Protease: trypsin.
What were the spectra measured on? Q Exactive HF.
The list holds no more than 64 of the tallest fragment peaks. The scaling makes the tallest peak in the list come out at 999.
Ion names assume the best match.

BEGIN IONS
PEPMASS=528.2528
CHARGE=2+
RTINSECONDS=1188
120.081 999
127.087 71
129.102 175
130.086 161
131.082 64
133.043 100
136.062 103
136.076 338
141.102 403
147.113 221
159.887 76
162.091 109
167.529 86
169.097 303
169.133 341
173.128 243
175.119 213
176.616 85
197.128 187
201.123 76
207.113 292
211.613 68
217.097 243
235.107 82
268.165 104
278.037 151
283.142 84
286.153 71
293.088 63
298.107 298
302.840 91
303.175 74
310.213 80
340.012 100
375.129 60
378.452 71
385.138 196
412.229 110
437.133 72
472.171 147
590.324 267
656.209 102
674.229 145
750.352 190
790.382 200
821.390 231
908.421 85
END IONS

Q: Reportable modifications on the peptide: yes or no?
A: Yes, this peptide carries carbamidomethylation on C4.

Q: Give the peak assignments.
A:
120.081 imm. F
133.043 imm. C(cam)
175.119 y1
207.113 a2
217.097 b2-18
235.107 b2
286.153 y2-17
303.175 y2
590.324 y5
750.352 y6
821.390 y7
908.421 y8

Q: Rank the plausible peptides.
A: FSAC(+57.02)TSVQR [near certain, 99%]

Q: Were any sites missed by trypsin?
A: Zero.

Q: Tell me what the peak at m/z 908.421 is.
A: For m/z 908.421, the assignment is y8: the last 8 residues (SACTSVQR), charge 1+.

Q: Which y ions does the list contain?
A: y1, y2, y5, y6, y7 and y8.